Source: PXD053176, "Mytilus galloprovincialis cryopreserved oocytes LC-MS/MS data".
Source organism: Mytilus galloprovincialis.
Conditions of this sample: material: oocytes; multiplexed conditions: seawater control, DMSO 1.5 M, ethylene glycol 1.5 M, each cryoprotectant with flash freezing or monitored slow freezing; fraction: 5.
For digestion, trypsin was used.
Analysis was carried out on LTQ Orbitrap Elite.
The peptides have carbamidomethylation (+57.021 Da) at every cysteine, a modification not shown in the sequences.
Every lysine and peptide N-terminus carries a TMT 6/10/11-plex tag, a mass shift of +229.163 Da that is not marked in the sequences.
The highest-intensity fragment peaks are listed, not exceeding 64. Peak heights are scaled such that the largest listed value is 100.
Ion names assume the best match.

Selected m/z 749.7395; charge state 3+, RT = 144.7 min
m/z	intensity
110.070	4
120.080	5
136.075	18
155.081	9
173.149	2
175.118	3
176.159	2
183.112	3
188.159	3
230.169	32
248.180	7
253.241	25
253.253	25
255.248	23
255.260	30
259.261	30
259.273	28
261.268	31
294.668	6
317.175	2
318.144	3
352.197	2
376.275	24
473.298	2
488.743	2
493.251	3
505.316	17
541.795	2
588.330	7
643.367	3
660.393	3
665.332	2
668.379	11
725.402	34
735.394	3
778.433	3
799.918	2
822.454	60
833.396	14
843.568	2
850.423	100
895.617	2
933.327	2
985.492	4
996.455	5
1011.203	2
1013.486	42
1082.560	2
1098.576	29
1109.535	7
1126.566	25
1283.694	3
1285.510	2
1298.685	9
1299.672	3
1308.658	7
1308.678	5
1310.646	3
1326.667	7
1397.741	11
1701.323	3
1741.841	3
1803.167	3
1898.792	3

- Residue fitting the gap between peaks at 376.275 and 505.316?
  The distance between the peaks is 129.041, which fits the residue mass of glutamate (E), 129.043.

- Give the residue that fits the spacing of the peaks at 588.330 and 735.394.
  The gap comes to 147.064. The residue that fits is phenylalanine (F), residue mass 147.068.

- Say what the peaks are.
  y1 +K 376.28
y2 +E 505.32
y3 +Y 668.38
y4 +G 725.40
y5 +P 822.45
b2 +RS 473.30
b3 +D 588.33
b3++ 294.67
b4 +F 735.39
b5 +D 850.42
b6 +Y 1013.49
b7 +L 1126.57
b5-NH3 833.40
b6-NH3 996.46
b7-NH3 1109.54
b9-H2O 1308.68
a6 985.49
a7 1098.58
int. PG 155.08
int. PGY 318.14
imm. F 120.08
imm. Y 136.08
intact tag 230.17

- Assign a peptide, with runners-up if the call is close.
  RSDFDYLLSVPGYEK (confidence 99%)

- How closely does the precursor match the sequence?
  Theoretical m/z 749.7402; mass error -1.0 ppm.

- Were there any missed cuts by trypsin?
  1 skipped, after R1.

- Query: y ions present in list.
  y1, y2, y3, y4 and y5.